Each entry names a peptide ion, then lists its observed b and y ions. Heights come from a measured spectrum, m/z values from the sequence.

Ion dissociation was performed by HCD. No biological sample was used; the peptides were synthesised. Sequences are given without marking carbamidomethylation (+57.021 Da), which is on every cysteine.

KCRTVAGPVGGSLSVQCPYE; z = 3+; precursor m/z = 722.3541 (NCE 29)
148.060   22.9 = y1, 311.124   32.6 = y2, 323.179   1.5 = b5++, 387.208   1.6 = b7++, 408.177   100.0 = y3, 435.734   4.0 = b8++
485.269   7.3 = b9++, 513.779   1.8 = b10++, 542.290   3.9 = b11++, 568.207   27.5 = y4, 585.806   12.7 = b12++, 642.348   15.3 = b13++
645.350   3.8 = b5, 685.864   33.7 = b14++, 716.387   8.5 = b6, 735.398   29.2 = b15++, 773.409   5.5 = b7, 799.428   48.4 = b16++
879.443   46.9 = b17++, 969.530   6.7 = b9, 1009.501   3.6 = b19++

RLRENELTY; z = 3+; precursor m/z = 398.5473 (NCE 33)
182.081   35.9 = y1, 213.650   1.6 = b3++, 270.192   1.3 = b2, 278.172   4.4 = b4++, 283.129   4.3 = y2, 335.193   16.7 = b5++
399.714   100.0 = b6++, 426.294   0.5 = b3, 456.257   19.2 = b7++, 506.780   6.9 = b8++, 555.336   0.5 = b4, 669.379   1.1 = b5
798.422   1.2 = b6, 911.506   0.5 = b7

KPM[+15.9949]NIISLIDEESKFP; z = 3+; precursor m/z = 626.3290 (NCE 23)
116.071   68.5 = y1, 263.139   19.3 = y2, 300.662   2.7 = b5++, 357.204   4.8 = b6++, 391.234   4.9 = y3, 400.720   5.7 = b7++
426.193   3.1 = y7++, 457.262   8.4 = b8++, 478.266   7.9 = y4, 482.735   5.4 = y8++, 513.804   6.5 = b9++, 571.318   6.6 = b10++
600.317   7.0 = b5, 607.309   6.5 = y5, 635.839   4.8 = b11++, 700.361   4.5 = b12++, 713.401   7.8 = b6, 743.877   7.3 = b13++
800.433   12.5 = b7, 807.924   33.6 = b14++, 851.378   24.7 = y7, 881.458   100.0 = b15++, 913.518   24.0 = b8, 964.462   4.4 = y8
1026.602   6.7 = b9

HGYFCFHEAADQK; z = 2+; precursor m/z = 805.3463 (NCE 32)
195.088   100.0 = b2, 275.171   42.2 = y2, 358.151   38.6 = b3, 461.235   24.8 = y4, 475.192   24.0 = b7++, 539.714   46.0 = b8++
661.315   25.3 = y6, 668.264   68.4 = b11++, 812.318   35.5 = b6, 1252.542   32.2 = y10, 1335.521   60.5 = b11

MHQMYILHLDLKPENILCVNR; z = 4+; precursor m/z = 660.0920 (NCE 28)
175.119   24.4 = y1, 269.107   100.0 = b2, 331.176   13.8 = y5++, 397.165   18.8 = b3, 527.752   22.4 = b8++, 548.261   53.0 = y4
557.787   21.8 = y9++, 574.310   30.4 = y14+++, 584.294   13.3 = b9++, 641.807   32.1 = b10++, 659.674   49.0 = b16+++, 661.345   93.5 = y5
678.377   23.9 = y11++, 735.890   23.0 = y12++, 747.734   27.1 = y18+++, 774.429   27.6 = y6, 790.420   90.9 = y19+++, 792.432   46.5 = y13++
836.107   43.6 = y20+++, 1114.567   27.1 = y9

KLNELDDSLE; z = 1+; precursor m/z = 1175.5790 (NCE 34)
148.060   3.8 = y1, 242.186   14.5 = b2, 261.145   6.0 = y2, 356.229   31.6 = b3, 485.272   47.9 = b4, 578.230   3.8 = y5
598.356   72.4 = b5, 691.314   8.0 = y6, 713.383   100.0 = b6, 828.410   93.3 = b7, 915.442   43.8 = b8, 1028.526   48.2 = b9

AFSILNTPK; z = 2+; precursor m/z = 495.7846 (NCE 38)
147.113   16.6 = y1, 219.113   35.7 = b2, 244.166   100.0 = y2, 306.145   11.6 = b3, 345.213   28.4 = y3, 459.256   24.3 = y4
460.266   3.3 = y8++, 572.340   57.2 = y5, 685.424   18.8 = y6, 772.456   59.9 = y7

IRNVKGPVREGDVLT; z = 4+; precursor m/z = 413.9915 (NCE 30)
120.066   24.8 = y1, 192.621   0.2 = b3++, 233.150   1.0 = y2, 270.192   1.2 = b2, 306.203   1.0 = b5++, 334.714   2.5 = b6++
340.886   0.2 = b9+++, 383.240   0.2 = b7++, 383.900   0.4 = b10+++, 384.235   4.7 = b3, 402.907   0.4 = b11+++, 441.249   78.0 = b12+++
474.272   4.0 = b13+++, 483.304   7.0 = b4, 504.266   0.3 = y5, 510.825   0.5 = b9++, 575.346   0.2 = b10++, 585.828   0.4 = y11++
603.857   0.4 = b11++, 611.399   4.7 = b5, 661.370   100.0 = b12++, 668.420   1.0 = b6, 710.905   16.6 = b13++

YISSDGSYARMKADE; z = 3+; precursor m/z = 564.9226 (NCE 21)
148.060   0.3 = y1, 277.155   13.8 = b2, 334.124   0.2 = y3, 364.187   1.0 = b3, 451.219   0.1 = b4, 535.750   0.2 = y9++
564.261   8.1 = y10++, 566.246   0.2 = b5, 621.775   1.5 = y11++, 665.291   5.1 = y12++, 708.807   100.0 = y13++, 749.361   0.1 = y6
765.349   4.7 = y14++, 820.398   0.1 = y7

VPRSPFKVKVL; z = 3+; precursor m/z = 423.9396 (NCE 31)
132.102   39.8 = y1, 197.128   2.0 = b2, 220.634   4.3 = b4++, 231.170   15.3 = y2, 269.161   3.5 = b5++, 293.718   3.5 = y5++
353.230   8.1 = b3, 359.265   23.7 = y3, 406.742   32.8 = b7++, 440.262   18.5 = b4, 456.277   22.7 = b8++, 458.334   16.2 = y4
520.324   100.0 = b9++, 537.345   4.6 = y9++, 569.858   16.7 = b10++, 585.872   99.9 = y10++, 684.383   36.9 = b6, 733.497   2.1 = y6
812.478   63.2 = b7, 911.546   26.6 = b8, 917.582   2.6 = y8, 1039.641   2.0 = b9

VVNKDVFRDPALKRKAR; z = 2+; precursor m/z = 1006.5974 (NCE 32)
175.119   5.7 = y1, 246.156   2.3 = y2, 374.251   5.2 = y3, 470.314   2.3 = y8++, 530.352   3.2 = y4, 556.309   3.4 = b5
655.377   2.7 = b6, 679.412   2.4 = y11++, 728.947   32.7 = y12++, 786.460   4.5 = y13++, 884.023   5.3 = b15++, 919.542   10.7 = b16++
939.621   96.8 = y8, 958.547   9.2 = b8, 1054.648   8.0 = y9, 1073.574   100.0 = b9